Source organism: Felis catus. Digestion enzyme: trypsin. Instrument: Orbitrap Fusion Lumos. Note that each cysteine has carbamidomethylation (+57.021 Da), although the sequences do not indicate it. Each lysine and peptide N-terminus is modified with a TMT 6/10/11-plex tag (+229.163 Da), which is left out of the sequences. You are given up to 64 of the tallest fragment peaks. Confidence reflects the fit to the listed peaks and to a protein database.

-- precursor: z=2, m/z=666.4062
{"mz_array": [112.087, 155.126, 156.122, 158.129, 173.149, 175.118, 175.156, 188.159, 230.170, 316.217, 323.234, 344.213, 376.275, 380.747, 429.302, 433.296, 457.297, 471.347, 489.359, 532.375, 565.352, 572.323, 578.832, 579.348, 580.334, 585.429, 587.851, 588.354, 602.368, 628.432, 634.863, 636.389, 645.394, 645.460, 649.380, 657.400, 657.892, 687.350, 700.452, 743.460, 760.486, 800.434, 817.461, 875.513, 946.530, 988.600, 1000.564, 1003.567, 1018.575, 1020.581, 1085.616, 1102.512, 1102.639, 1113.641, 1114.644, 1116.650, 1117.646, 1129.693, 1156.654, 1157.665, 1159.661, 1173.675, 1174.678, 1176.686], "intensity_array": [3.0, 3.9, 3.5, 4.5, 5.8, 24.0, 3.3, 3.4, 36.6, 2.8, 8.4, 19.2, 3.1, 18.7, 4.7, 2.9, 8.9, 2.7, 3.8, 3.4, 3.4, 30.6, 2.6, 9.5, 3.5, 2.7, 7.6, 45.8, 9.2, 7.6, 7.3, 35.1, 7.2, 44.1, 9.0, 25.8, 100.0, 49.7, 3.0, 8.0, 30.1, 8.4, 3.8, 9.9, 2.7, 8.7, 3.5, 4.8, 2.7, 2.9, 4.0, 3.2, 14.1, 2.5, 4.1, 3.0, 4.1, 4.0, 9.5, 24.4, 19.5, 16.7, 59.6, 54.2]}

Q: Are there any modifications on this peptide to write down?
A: Yes, deamidation on N3.

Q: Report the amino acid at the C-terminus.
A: Lysine (K)

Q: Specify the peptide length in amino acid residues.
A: 7 residues long.

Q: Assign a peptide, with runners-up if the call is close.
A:
* NLN[Deamidated]DLRK (confidence 0.99)

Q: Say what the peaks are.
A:
  376.275 y1 +K
  532.375 y2 +R
  645.460 y3 +L
  760.486 y4 +D
  380.747 y4²⁺
  875.513 y5 +N[Deamidated]
  988.600 y6 +L
  344.213 b1 +N
  457.297 b2 +L
  572.323 b3 +N[Deamidated]
  687.350 b4 +D
  800.434 b5 +L
  628.432 y3-NH3
  743.460 y4-NH3
  316.217 a1
  429.302 a2
  657.400 p-H2O²⁺
  657.892 p-NH3²⁺
  112.087 imm. R-NH3
  230.170 intact tag

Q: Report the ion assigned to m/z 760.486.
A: m/z 760.486 = y4; the last 4 residues (DLRK), charge 1+.

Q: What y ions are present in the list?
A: y1, y2, y3, y4, y5 and y6.

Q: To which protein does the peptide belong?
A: SH3 domain-containing protein (MIA2, A0ABI7WZ61), residues 1075 to 1081.

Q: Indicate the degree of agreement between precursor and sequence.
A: Since the calculated m/z is 666.4060, the error works out to +0.3 ppm.